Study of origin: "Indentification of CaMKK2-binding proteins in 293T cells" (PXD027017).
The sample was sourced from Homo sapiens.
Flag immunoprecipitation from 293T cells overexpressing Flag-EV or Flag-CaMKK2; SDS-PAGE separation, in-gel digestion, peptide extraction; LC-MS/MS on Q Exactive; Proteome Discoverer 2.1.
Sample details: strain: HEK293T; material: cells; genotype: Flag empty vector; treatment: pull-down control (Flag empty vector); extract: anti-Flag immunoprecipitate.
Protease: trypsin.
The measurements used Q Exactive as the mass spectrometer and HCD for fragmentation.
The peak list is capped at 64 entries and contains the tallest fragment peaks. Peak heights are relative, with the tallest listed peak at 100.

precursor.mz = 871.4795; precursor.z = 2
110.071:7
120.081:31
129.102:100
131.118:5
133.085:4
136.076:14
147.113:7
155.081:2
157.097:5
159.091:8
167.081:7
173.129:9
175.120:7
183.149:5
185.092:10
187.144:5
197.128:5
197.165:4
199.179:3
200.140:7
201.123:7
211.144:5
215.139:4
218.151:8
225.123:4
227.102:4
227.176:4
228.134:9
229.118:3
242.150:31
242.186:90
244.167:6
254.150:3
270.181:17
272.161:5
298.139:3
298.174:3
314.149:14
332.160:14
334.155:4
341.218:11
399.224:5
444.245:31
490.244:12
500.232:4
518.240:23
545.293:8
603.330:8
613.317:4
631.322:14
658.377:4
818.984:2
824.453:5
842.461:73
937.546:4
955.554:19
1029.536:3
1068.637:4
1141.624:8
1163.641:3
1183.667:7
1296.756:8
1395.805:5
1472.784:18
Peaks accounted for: 120.081 [immonium F]; 129.102 [a1]; 147.113 [y1]; 157.097 [b1]; 159.091 [immonium W]; 167.081 [int PS-H2O]; 183.149 [int LP-CO]; 185.092 [int PS]; 187.144 [int LT-CO]; 197.128 [int LT-H2O]; 200.140 [y2-H2O]; 201.123 [y2-NH3]; 211.144 [int LP]; 215.139 [int LT]; 218.151 [y2]; 227.102 [int PE]; 242.186 [a2]; 270.181 [b2]; 298.139 [int PEA]; 298.174 [int LPS]; 314.149 [int PSF-H2O]; 332.160 [int PSF]; 334.155 [int FW]; 399.224 [int PSLT]; 444.245 [y4]; 518.240 [int PSFW]; 545.293 [y5]; 631.322 [int PSFWI]; 658.377 [y6]; 824.453 [y8-H2O]; 842.461 [y8]; 955.554 [y9]; 1141.624 [y10]; 1472.784 [y13]
What it could be:
  [Carbamidomethyl]-VLPSFWIPSLTPEAK: 90%
Chemical formula: C84H128N18O22
Calculated mass: 1740.9451 Da
Precursor error: -0.4 ppm
Cleavages seen: 10 of 14
Protein match: Nitric oxide synthase-interacting protein (NOSIP, Q9Y314)
Protein's organism: Homo sapiens